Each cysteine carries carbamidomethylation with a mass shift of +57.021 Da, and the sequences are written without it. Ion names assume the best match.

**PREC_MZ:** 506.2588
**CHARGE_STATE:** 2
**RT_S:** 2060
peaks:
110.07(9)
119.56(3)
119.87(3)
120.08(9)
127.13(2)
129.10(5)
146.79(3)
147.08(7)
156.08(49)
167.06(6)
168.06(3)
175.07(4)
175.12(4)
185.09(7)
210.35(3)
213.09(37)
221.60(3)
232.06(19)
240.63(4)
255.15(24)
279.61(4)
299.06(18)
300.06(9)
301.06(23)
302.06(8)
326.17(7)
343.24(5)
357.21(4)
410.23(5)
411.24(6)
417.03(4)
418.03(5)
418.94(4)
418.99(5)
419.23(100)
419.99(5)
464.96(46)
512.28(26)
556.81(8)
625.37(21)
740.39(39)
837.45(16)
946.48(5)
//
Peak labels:
156.08 y1 +H
255.15 y2 +V
411.24 y4 +GV
512.28 y5 +T
625.37 y6 +L
740.39 y7 +D
837.45 y8 +P
419.23 y8++
175.07 b2 +SS
147.08 a2
185.09 int SP
213.09 int PD
326.17 int PDL
357.21 int TGVV
110.07 H immonium
Peptide matches:
1. SSPDLTGVVH: secure
Formula: C43H70N12O16 | Backbone bonds with an ion: 7 of 9 | From protein: TOM1-like protein 2 (TOM1L2, Q6ZVM7) | Species: Homo sapiens | Observed mass: 1010.503 Da | Residues whose order the peaks leave open: G7-V8

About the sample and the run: The sample analysed here came from Homo sapiens. The technique used to fragment the peptides was HCD.